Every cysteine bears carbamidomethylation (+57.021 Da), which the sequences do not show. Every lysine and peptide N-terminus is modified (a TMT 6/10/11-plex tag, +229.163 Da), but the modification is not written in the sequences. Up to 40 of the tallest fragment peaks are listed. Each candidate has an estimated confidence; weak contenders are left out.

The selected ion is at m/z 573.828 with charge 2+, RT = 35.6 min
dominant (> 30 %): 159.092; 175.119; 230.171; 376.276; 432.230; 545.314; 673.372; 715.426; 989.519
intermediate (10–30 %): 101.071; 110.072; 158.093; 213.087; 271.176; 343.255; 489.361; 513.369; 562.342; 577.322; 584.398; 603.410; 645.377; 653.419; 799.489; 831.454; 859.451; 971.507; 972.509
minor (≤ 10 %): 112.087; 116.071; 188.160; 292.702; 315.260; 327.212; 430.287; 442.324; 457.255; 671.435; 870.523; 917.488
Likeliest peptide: SDLQWLR
P(correct): 0.98
Also possible: none in contention
Formula: C49[13C]4H84N13[15N]O14 | Backbone bonds with an ion: 5 of 6 | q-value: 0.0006 | Protein: Nebulin (NEB, P20929) | Observed mass: 1145.641 Da | Stretches of unproven order: S1-D2
Peak assignments: 175.12 y1, 715.43 y5, 432.23 b2, 545.31 b3, 673.37 b4, 859.45 b5, 158.09 y1-NH3, 271.18 y2-NH3, 457.26 y3-NH3, 645.38 a4, 831.45 a5, 101.07 imm Q, 112.09 imm R-NH3, 159.09 imm W, 230.17 whole tag

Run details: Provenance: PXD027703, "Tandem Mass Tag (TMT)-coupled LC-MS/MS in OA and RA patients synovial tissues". Sampled organism(s): Homo sapiens. Conditions of this sample: run type: fraction series; material: synovial tissue; mixed groups: rheumatoid arthritis pools and osteoarthritis pools; extract: high pH reversed-phase peptide fraction. Enzyme: trypsin. Spectra were recorded on Q Exactive using HCD fragmentation.